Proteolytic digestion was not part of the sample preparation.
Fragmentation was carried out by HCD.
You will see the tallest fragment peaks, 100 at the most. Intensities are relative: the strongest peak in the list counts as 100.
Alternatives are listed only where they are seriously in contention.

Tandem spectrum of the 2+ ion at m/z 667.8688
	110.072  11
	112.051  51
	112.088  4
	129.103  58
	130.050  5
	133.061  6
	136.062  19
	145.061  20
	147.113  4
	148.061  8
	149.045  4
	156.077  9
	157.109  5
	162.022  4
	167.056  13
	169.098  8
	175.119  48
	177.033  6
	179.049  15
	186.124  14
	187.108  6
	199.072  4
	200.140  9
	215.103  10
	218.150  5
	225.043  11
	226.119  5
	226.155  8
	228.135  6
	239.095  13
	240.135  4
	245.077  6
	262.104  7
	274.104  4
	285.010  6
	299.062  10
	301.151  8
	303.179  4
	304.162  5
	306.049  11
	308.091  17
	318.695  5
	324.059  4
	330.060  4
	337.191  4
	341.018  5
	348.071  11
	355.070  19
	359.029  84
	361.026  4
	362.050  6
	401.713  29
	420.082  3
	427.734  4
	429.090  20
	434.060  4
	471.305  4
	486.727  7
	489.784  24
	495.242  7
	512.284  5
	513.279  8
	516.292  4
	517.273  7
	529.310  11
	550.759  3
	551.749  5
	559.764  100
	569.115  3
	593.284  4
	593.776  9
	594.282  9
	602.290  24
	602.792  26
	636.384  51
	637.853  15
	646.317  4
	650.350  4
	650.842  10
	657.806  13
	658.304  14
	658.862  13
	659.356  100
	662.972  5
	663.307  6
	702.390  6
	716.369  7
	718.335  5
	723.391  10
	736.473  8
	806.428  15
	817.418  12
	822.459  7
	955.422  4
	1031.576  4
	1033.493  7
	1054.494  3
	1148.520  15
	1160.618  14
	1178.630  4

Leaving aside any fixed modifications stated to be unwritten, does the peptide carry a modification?
No modification to report.

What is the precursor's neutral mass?
The value is 1333.723 Da, the product of (m/z − 1.00728) and 2.

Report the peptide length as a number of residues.
Its length is 11 residues.

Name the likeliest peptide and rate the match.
{"NLERVGHPKER": "99%"}

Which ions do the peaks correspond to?
H immonium = 110.07 | R-NH3 immonium = 112.09 | y1-H2O = 157.11 | y1 = 175.12 | a2 = 200.14 | b2 = 228.14 | y2 = 304.16 | y8++ = 489.78 | y4-NH3 = 512.28 | b4 = 513.28 | b9++ = 516.29 | y4 = 529.31 | prec-H2O++ = 658.86 | prec-NH3++ = 659.36 | y6 = 723.39 | b7 = 806.43 | y7 = 822.46 | b9 = 1031.58 | b10 = 1160.62

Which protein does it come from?
NADH-cytochrome b5 reductase 3 (Cyb5r3, Q9DCN2), residues 287 to 297.

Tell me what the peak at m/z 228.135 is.
m/z 228.135 is identified as b2, representing the first 2 residues (NL), charge 1+.